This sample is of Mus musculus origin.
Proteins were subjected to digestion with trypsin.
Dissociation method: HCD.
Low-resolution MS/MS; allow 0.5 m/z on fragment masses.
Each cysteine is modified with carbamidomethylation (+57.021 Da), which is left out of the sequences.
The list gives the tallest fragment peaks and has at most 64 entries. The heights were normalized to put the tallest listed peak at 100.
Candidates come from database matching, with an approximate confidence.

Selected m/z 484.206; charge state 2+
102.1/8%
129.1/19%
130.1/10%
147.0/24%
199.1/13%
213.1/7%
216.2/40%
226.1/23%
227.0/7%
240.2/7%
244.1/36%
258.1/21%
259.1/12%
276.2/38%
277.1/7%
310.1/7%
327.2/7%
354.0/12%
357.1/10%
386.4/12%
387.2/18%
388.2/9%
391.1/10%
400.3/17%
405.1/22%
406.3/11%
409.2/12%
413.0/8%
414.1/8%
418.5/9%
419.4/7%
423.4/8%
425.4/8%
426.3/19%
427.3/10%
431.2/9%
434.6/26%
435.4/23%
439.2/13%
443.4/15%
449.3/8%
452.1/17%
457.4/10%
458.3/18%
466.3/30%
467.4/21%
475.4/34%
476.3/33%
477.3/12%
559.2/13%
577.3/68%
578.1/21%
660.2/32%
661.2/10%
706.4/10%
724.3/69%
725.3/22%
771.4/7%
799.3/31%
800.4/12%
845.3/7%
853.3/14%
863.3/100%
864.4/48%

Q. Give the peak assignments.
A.
- y(1) +K, 147.0
- y(2) +E, 276.2
- y(3) +E, 405.1
- y(4) +A, 476.3
- y(5) +T, 577.3
- y(6) +M[Oxidation], 724.3
- y(7) +E, 853.3
- b(2) +NE, 244.1
- b(3) +M[Oxidation], 391.1
- y(1)-H2O, 129.1
- y(3)-H2O, 387.2
- b(2)-H2O, 226.1
- a(2), 216.2
- parent-H2O^2, 475.4
- y(4) M+1, 477.3
- y(5) M+1, 578.1
- y(6) M+1, 725.3

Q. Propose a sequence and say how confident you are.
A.
  NEM[Oxidation]TAEEK [near certain, 99%]

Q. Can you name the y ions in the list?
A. y1, y2, y3, y4, y5, y6 and y7.

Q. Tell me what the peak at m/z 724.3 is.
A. That peak, m/z 724.3, is y(6): the last 6 residues (MTAEEK), charge 1+.